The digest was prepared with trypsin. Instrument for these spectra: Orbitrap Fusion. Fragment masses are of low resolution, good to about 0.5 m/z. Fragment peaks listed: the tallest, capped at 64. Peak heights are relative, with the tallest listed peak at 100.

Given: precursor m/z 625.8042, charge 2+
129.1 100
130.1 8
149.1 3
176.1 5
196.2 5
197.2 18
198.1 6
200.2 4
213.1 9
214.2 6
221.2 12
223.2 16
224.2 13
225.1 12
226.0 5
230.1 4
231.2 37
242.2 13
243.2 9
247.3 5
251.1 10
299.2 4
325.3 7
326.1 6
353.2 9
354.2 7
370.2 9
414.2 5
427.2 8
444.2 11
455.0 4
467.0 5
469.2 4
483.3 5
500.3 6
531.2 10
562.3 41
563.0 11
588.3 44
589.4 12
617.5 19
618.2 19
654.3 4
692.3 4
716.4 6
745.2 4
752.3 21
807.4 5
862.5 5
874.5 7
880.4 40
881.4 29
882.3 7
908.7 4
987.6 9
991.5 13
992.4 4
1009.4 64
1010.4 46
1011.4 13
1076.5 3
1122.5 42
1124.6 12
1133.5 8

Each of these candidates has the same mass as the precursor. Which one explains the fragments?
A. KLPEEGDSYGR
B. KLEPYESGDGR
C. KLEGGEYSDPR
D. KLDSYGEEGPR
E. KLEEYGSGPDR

Final answer: E, KLEEYGSGPDR.

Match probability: 99%
Assignments: 242.2: b2, 353.2: b3-H2O, 370.2: y3-NH3, 427.2: y4-NH3, 444.2: y4, 483.3: b4-NH3, 500.3: b4, 531.2: y5, 588.3: y6, 589.4: y6 M+1, 692.3: a6, 807.4: b7, 862.5: y8-H2O, 880.4: y8, 881.4: y8 M+1, 991.5: y9-H2O, 1009.4: y9, 1010.4: y9 M+1, 1076.5: b10, 1122.5: y10